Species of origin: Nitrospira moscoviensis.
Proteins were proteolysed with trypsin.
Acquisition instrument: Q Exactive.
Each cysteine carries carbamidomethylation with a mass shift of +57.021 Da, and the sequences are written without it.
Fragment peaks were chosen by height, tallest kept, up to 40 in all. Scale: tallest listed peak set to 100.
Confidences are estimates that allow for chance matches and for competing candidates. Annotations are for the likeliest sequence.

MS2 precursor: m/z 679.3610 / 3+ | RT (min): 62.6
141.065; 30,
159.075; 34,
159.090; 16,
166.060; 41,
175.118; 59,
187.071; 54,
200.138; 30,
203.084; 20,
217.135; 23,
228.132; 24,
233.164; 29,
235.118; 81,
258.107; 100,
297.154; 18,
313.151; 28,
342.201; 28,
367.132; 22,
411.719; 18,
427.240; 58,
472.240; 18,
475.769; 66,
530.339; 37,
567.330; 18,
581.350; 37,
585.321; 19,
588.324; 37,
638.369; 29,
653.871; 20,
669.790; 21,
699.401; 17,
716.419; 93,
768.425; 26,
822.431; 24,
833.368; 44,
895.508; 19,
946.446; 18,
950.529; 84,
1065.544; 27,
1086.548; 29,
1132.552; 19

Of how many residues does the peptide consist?
The peptide is 17 residues long.

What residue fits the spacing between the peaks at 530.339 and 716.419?
For a gap of 186.080, the match is tryptophan (W), with residue mass 186.079.

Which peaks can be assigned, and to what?
530.339 y4, 716.419 y5 +W, 427.240 y6++ +H, 950.529 y7 +P, 475.769 y7++, 653.871 y10++ +LKD, 187.071 b2 +AD, 258.107 b3 +A, 1086.548 b10, 588.324 y9-H2O++, 159.075 a2, 200.138 int. LN-CO, 203.084 int. AM, 228.132 int. LN, 235.118 int. PH, 342.201 int. LLD, 472.240 int. DLKD, 159.090 immonium W

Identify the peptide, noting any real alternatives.
#1 ADAMLLDLKDPHWLNRK (almost certain)

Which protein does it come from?
HEAT repeat domain-containing protein (NITMOv2_4495, A0A0K2GJ17), residues 101 to 117.

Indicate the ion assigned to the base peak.
The signal at m/z 258.107 is annotated b3: the first 3 residues (ADA), charge 1+.

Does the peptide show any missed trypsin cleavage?
2, namely after K9 and R16.

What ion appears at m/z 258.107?
m/z 258.107 is assigned as b3, that is, the first 3 residues (ADA), charge 1+.